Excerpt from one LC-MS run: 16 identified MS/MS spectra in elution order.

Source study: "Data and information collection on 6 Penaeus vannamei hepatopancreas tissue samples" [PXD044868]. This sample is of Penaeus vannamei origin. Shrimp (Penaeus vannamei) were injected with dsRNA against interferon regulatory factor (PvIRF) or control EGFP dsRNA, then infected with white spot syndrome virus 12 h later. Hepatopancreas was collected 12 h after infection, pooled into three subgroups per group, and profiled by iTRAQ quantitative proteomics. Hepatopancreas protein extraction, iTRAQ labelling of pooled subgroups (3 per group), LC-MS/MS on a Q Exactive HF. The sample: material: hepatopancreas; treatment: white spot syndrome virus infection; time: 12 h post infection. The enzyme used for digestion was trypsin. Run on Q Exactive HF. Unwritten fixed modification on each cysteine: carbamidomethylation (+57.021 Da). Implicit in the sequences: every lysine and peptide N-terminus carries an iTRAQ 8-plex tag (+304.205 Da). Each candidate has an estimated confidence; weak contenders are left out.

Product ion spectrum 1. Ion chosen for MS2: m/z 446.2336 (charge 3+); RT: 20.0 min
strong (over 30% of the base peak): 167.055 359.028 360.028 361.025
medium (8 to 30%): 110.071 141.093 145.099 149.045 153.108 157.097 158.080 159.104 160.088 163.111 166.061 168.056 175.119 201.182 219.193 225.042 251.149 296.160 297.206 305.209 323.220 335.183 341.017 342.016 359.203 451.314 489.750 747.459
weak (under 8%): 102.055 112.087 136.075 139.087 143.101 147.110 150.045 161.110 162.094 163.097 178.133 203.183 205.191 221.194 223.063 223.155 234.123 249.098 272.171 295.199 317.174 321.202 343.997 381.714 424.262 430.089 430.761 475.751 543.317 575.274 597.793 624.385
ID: WRDSEPSR
Confidence: 90%
Molecular formula: C50[13C]7H89N18[15N]O18; Residues whose order the peaks leave open: W1-D3, S4-E5, P6-S7
Fragment matches: {"imm(E)": 102.055, "imm(R-NH3)": 112.087, "y1": 175.119, "y3": 359.203, "b3++": 381.714, "b5++": 489.750, "y5": 575.274}

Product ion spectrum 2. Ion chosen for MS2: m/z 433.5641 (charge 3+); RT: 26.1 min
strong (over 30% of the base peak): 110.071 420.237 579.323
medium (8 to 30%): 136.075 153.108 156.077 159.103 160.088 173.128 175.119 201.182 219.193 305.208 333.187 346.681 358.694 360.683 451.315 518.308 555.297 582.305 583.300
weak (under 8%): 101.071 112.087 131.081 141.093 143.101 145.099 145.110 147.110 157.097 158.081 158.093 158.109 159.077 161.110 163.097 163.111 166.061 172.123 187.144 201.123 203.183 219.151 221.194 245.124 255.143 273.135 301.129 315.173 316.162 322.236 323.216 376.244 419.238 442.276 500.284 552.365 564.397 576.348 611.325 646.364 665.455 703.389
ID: DYHFVASR
Confidence: 95%
Molecular formula: C52[13C]7H87N16[15N]O16; Residues whose order the peaks leave open: F4-V5, A6-S7
Fragment matches: {"imm(H)": 110.071, "imm(R-NH3)": 112.087, "int AS-CO": 131.081, "imm(Y)": 136.075, "y1-NH3": 158.093, "int AS": 159.077, "y1": 175.119, "y2-NH3": 245.124, "int YH-CO": 273.135, "int YH": 301.129, "y3-H2O": 315.173, "y3-NH3": 316.162, "y3": 333.187, "y6++": 358.694, "b3++": 360.683, "b1": 420.237, "y5": 579.323, "b2": 583.300}

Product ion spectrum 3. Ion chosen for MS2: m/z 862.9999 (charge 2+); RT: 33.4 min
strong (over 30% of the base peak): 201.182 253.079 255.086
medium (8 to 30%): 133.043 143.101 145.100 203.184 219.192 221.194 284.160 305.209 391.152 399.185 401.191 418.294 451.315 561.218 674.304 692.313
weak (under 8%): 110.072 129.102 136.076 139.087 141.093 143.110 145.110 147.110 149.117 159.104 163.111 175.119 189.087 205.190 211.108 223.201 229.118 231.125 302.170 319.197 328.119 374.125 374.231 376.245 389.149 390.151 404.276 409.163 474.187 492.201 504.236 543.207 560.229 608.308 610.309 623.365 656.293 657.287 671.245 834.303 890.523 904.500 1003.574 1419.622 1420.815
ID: LTGDNVVVGDK
Confidence: 90%
Molecular formula: C61[13C]14H129N19[15N]2O24; Residues whose order the peaks leave open: T2-V6, G9-D10
Fragment matches: {"intact tag": 305.209, "b1": 418.294, "y1": 451.315, "y3": 623.365, "b6": 904.500, "b7": 1003.574}

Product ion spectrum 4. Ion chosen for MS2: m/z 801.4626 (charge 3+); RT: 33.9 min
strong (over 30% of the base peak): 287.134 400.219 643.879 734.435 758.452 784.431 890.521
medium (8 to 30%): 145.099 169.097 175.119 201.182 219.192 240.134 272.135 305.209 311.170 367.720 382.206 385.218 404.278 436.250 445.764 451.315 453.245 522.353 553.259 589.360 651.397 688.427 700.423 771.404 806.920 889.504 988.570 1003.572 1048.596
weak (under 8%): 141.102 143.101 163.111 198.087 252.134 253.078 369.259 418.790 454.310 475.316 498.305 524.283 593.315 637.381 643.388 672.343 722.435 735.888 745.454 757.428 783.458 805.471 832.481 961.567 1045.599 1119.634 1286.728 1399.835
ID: KVATYDLPTAPGEK
Confidence: 90%
Molecular formula: C88[13C]21H180N25[15N]3O31; Residues whose order the peaks leave open: T4-D6, P8-T9, G12-E13
Fragment matches: {"y4++": 367.720, "b1++": 369.259, "b2++": 418.790, "y1": 451.315, "b3++": 454.310, "int PTAPGE": 553.259, "y3": 637.381, "b6++": 643.879, "b7++": 700.423, "y4": 734.435, "y5": 805.471, "y7": 1003.572, "b7": 1399.835}

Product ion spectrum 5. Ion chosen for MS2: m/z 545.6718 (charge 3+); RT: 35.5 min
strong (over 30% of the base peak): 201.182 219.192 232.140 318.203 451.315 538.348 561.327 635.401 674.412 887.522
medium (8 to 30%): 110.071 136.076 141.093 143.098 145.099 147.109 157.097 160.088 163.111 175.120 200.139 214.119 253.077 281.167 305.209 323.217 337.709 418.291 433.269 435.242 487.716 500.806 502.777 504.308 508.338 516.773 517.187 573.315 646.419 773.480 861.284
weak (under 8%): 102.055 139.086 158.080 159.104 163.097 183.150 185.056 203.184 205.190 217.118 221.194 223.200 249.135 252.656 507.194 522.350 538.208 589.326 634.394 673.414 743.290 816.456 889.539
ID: QAGLVNLPSK
Confidence: 99%
Molecular formula: C59[13C]14H127N19[15N]2O20; Residues whose order the peaks leave open: none
Fragment matches: {"int VN": 214.119, "intact tag": 305.209, "y3++": 318.203, "b1": 433.269, "y1": 451.315, "b2": 504.308, "y2": 538.348, "b3": 561.327, "y3": 635.401, "a4": 646.419, "b4": 674.412, "b5": 773.480, "b6": 887.522}

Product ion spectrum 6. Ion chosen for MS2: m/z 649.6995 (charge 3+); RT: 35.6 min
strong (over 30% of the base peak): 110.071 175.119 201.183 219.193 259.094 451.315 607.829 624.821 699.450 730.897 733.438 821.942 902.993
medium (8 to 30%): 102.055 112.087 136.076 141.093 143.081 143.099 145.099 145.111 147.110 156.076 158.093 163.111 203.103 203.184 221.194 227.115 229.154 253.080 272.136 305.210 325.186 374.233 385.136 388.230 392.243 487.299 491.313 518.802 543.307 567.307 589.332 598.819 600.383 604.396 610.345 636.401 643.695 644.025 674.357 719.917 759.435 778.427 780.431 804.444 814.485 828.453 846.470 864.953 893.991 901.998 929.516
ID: SVLEERDDVIVVNR
Confidence: 99%
Molecular formula: C76[13C]7H143N24[15N]O28; Residues whose order the peaks leave open: R6-D7, V12-N13
Fragment matches: {"imm(E)": 102.055, "imm(R-NH3)": 112.087, "y1-NH3": 158.093, "y1": 175.119, "int EE": 259.094, "y2-NH3": 272.136, "intact tag": 305.210, "y3": 388.230, "b1": 392.243, "y4": 487.299, "b2": 491.313, "y9++": 543.307, "b7++": 567.307, "y10-H2O++": 598.819, "y5": 600.383, "b3": 604.396, "y10++": 607.829, "b8++": 624.821, "prec-H2O+++": 643.695, "prec-NH3+++": 644.025, "b9++": 674.357, "y6": 699.450, "b10++": 730.897, "b4": 733.438, "y13++": 778.427, "b11++": 780.431, "y7": 814.485}

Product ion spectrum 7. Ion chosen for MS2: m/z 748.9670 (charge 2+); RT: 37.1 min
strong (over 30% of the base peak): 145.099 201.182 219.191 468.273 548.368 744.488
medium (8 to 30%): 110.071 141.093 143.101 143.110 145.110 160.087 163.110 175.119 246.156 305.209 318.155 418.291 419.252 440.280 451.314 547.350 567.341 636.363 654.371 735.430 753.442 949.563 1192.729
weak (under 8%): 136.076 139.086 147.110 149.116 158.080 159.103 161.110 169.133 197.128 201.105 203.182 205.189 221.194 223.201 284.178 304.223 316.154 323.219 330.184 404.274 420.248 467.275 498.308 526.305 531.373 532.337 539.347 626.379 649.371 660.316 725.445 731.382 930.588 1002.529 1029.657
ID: YVSVPVPK
Confidence: 99%
Molecular formula: C57[13C]14H117N15[15N]2O17; Residues whose order the peaks leave open: P5-V6
Fragment matches: {"imm(Y)": 136.076, "int VP-CO": 169.133, "int VP": 197.128, "intact tag": 305.209, "a1": 440.280, "y1": 451.314, "b1": 468.273, "a2": 539.347, "y2": 548.368, "b2": 567.341, "a3": 626.379, "b3-H2O": 636.363, "b3": 654.371, "a4": 725.445, "b4-H2O": 735.430, "y4": 744.488, "b4": 753.442, "y6": 930.588, "b6": 949.563, "y7": 1029.657}

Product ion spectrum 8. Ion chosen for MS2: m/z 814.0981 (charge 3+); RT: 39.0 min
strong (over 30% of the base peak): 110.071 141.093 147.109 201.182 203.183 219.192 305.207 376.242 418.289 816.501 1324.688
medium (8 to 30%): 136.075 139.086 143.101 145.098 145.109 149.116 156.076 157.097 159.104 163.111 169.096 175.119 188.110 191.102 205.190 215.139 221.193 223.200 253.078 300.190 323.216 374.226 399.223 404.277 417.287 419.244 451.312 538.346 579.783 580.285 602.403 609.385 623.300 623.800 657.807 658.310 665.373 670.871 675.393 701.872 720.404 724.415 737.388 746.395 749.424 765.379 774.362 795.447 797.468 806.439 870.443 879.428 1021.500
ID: VCWVGHDSSLTVADASK
Confidence: 90%
Molecular formula: C92[13C]14H170N28[15N]2O33S; Residues whose order the peaks leave open: C2-D7, S9-V12
Fragment matches: {"imm(H)": 110.071, "b1": 404.277, "y1": 451.312, "y2": 538.346, "b7++": 579.783, "y3": 609.385, "b8++": 623.300, "b8++ isotope": 623.800, "b9-H2O++": 657.807, "y4": 724.415, "y5": 795.447}

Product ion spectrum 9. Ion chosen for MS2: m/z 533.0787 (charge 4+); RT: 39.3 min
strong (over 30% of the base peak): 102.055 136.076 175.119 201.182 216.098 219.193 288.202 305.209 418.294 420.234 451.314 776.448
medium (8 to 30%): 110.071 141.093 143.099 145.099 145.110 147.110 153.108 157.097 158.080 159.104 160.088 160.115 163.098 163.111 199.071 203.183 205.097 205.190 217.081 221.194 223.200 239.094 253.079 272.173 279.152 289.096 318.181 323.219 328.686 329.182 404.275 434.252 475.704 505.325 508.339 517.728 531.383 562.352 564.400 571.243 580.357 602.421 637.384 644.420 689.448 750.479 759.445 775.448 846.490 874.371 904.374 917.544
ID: ILASEADKIEK
Confidence: 99%
Molecular formula: C74[13C]21H165N22[15N]3O28; Residues whose order the peaks leave open: E5-I9
Fragment matches: {"imm(E)": 102.055, "intact tag": 305.209, "b1": 418.294, "y1": 451.314, "b2": 531.383, "y2-H2O": 562.352, "y2": 580.357, "b3": 602.421, "b4": 689.448}

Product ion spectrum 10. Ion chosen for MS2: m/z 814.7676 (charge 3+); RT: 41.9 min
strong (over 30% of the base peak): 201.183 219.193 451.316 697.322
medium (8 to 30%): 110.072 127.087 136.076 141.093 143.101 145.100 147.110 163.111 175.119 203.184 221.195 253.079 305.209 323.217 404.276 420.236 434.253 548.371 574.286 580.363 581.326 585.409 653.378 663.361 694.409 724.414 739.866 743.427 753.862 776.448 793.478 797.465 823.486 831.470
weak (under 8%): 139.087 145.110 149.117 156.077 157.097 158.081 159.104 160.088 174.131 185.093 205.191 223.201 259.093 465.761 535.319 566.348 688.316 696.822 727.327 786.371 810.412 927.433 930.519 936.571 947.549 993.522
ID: EFIHSGGDMDIIVASDK
Confidence: 99%
Molecular formula: C93[13C]14H172N26[15N]2O34S; Residues whose order the peaks leave open: S5-D8, M9-D10
Fragment matches: {"imm(H)": 110.072, "b1": 434.253, "y1": 451.316, "y2": 566.348, "b8++": 574.286, "b2": 581.326, "y3": 653.378, "b10-H2O++": 688.316, "b3": 694.409, "b10++": 697.322, "y4": 724.414, "b11++": 753.862, "b12++": 810.412, "y5": 823.486, "b4": 831.470, "y6": 936.571}

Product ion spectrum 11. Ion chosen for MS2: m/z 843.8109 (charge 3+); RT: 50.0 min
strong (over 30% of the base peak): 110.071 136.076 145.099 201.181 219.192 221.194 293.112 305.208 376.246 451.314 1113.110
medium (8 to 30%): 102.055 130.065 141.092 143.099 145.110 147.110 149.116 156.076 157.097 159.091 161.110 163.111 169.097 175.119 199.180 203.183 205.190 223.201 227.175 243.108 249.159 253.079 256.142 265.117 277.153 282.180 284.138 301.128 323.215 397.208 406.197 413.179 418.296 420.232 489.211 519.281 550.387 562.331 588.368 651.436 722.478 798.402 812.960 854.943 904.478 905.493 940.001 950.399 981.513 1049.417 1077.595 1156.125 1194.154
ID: AWLTEEREEFLVATVK
Confidence: 99%
Molecular formula: C102[13C]14H185N27[15N]2O33; Residues whose order the peaks leave open: L3-E5, E6-F10
Fragment matches: {"imm(E)": 102.055, "imm(W)": 159.091, "b1": 376.246, "y1": 451.314, "y2": 550.387, "b2": 562.331, "y3": 651.436, "y4": 722.478, "b10++": 798.402, "y11++": 812.960, "b11++": 854.943, "b12++": 904.478, "b5": 905.493, "b13++": 940.001, "b14-H2O++": 981.513, "y15++": 1077.595}

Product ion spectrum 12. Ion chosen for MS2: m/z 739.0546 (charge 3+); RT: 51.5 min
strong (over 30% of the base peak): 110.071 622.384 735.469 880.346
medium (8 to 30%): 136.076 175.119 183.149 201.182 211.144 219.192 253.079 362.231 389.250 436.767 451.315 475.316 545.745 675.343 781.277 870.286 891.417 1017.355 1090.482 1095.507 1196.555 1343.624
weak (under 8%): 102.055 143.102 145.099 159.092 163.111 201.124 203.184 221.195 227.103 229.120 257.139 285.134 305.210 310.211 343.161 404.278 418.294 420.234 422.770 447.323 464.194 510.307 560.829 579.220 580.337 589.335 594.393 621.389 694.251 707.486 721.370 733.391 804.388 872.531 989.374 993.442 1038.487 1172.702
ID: GIFLHFTGFSEGNDITR
Confidence: 99%
Molecular formula: C94[13C]7H151N26[15N]O29; Residues whose order the peaks leave open: G12-D14, I15-T16
Fragment matches: {"imm(E)": 102.055, "imm(H)": 110.071, "y1": 175.119, "int DI-CO": 201.124, "int DI": 229.120, "int HF-CO": 257.139, "int HF": 285.134, "intact tag": 305.210, "int NDI": 343.161, "b1": 362.231, "y3": 389.250, "b5++": 436.767, "a2": 447.323, "b2": 475.316, "b6++": 510.307, "b7++": 560.829, "b8-H2O++": 580.337, "b8++": 589.335, "a3": 594.393, "b3": 622.384, "y6": 675.343, "b4": 735.469, "y7": 804.388, "b5": 872.531, "y8": 891.417, "y9": 1038.487, "y10": 1095.507, "y11": 1196.555, "y12": 1343.624}

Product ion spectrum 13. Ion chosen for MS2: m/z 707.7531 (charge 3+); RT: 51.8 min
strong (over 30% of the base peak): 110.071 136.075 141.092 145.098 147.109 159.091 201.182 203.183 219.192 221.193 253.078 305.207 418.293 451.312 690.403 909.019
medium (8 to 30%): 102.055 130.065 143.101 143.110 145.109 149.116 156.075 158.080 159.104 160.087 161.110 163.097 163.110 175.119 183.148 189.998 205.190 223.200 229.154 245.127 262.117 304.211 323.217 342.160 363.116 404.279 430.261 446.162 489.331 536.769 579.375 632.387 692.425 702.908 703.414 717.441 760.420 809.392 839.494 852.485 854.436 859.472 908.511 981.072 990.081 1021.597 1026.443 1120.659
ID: LAIDAAAAVLEGDRK
Confidence: 99%
Molecular formula: C79[13C]14H161N25[15N]2O28; Residues whose order the peaks leave open: E11-D13
Fragment matches: {"imm(E)": 102.055, "y2++": 304.211, "b1": 418.293, "y1": 451.312, "b2": 489.331, "y11++": 702.908, "y11++ isotope": 703.414, "b4": 717.441, "y12++": 760.420, "y14++": 852.485, "y5": 908.511, "y6": 1021.597, "y7": 1120.659}

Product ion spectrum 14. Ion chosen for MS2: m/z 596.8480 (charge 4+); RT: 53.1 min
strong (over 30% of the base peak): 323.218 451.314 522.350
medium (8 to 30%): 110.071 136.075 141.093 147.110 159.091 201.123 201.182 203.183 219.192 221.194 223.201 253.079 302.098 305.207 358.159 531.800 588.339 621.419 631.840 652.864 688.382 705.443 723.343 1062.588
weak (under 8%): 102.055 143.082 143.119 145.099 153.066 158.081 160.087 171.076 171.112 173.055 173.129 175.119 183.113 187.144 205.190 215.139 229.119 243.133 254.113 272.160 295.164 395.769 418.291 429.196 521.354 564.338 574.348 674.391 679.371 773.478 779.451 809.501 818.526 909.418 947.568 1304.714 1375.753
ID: LTSVLEDIEAVTSTVAK
Confidence: 99%
Molecular formula: C91[13C]14H182N24[15N]2O35; Residues whose order the peaks leave open: T2-V4, I8-E9, V11-T12, S13-T14
Fragment matches: {"imm(E)": 102.055, "int AVT": 272.160, "int LED": 358.159, "b1": 418.291, "int DIEA": 429.196, "y1": 451.314, "y2": 522.350, "y3": 621.419, "b4": 705.443, "y5": 809.501, "b5": 818.526, "b6": 947.568, "b7": 1062.588, "b9": 1304.714, "b10": 1375.753}

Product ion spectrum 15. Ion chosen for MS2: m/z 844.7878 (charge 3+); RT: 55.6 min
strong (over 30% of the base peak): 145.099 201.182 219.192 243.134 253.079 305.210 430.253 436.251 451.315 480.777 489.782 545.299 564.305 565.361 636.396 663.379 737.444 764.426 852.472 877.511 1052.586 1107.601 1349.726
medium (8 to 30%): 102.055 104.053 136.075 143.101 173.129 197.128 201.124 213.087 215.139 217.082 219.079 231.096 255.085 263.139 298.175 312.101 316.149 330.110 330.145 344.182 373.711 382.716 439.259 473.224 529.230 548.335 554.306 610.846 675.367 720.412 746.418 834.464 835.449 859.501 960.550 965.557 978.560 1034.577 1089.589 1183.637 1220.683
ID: MQVTITELEMSLDTANK
Confidence: 99%
Molecular formula: C94[13C]14H186N26[15N]2O36S2; Residues whose order the peaks leave open: none
Fragment matches: {"imm(E)": 102.055, "imm(M)": 104.053, "int VT-CO": 173.129, "int TI-H2O": 197.128, "int VT": 201.124, "int TE-H2O": 213.087, "int TI": 215.139, "int DT": 217.082, "int MS": 219.079, "int TE": 231.096, "int EL": 243.134, "intact tag": 305.210, "int SLD": 316.149, "int ITE": 344.182, "b1": 436.251, "y1": 451.315, "int TELE": 473.224, "y2-NH3": 548.335, "b2": 564.305, "y2": 565.361, "y3": 636.396, "b3": 663.379, "y4-NH3": 720.412, "y4": 737.444, "b4-H2O": 746.418, "b4": 764.426, "y5-H2O": 834.464, "y5-NH3": 835.449, "y5": 852.472, "b5-H2O": 859.501, "b5": 877.511, "b6-H2O": 960.550, "y6": 965.557, "b6": 978.560, "y7-H2O": 1034.577, "y7": 1052.586, "b7-H2O": 1089.589, "b7": 1107.601, "y8": 1183.637, "b8": 1220.683, "b9": 1349.726}

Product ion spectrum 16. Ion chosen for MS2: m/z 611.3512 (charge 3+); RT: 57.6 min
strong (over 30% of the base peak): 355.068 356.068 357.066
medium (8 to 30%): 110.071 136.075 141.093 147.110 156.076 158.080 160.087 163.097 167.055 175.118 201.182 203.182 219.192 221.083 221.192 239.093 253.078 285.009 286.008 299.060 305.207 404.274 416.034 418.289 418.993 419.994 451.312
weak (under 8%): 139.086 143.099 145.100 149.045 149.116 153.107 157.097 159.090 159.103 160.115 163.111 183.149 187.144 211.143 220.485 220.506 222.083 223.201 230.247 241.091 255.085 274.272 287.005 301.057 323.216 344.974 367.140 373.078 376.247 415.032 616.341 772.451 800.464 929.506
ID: ALEATIEAIAQEIR
Confidence: 90%
Molecular formula: C73[13C]7H138N21[15N]O26; Residues whose order the peaks leave open: L2-I6, A8-I9, A10-I13
Fragment matches: {"y1": 175.118, "b1": 376.247, "y5": 616.341, "b5-H2O": 772.451, "y7": 800.464, "y8": 929.506}